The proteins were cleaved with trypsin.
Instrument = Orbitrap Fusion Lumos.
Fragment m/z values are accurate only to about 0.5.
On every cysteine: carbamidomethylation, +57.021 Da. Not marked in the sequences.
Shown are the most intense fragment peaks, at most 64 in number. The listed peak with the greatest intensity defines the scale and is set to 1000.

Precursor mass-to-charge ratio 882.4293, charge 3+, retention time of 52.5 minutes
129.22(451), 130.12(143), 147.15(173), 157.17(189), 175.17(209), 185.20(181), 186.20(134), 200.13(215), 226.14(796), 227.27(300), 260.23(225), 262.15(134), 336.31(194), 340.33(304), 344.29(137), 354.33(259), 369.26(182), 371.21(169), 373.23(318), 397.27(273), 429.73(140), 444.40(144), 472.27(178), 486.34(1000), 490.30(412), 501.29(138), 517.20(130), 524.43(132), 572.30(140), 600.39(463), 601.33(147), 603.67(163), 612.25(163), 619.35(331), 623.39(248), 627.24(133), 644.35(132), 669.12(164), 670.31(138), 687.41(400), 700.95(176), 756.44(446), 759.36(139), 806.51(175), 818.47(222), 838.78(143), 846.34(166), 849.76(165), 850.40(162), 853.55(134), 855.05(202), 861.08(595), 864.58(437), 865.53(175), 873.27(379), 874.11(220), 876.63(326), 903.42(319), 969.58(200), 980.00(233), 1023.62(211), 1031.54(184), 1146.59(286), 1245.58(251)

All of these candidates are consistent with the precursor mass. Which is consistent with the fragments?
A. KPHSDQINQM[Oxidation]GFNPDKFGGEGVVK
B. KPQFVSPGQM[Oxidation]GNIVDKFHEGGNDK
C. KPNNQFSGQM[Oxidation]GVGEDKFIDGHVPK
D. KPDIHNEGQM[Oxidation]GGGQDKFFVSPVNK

B; KPQFVSPGQM[Oxidation]GNIVDKFHEGGNDK.

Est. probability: 99%
Interpreted peaks:
y1-H2O 129.22
y1 147.15
b2 226.14
y2 262.15
b3-H2O 336.31
b6++ 344.29
b3 354.33
y5-H2O 472.27
y5 490.30
b4 501.29
b5 600.39
y6 619.35
y11++ 623.39
b12++ 644.35
b6 687.41
b13++ 700.95
y7 756.44
p-H2O+++ 876.63
y8 903.42
b9 969.58
y18++ 980.00
y19++ 1023.62
y9 1031.54
y10 1146.59
y11 1245.58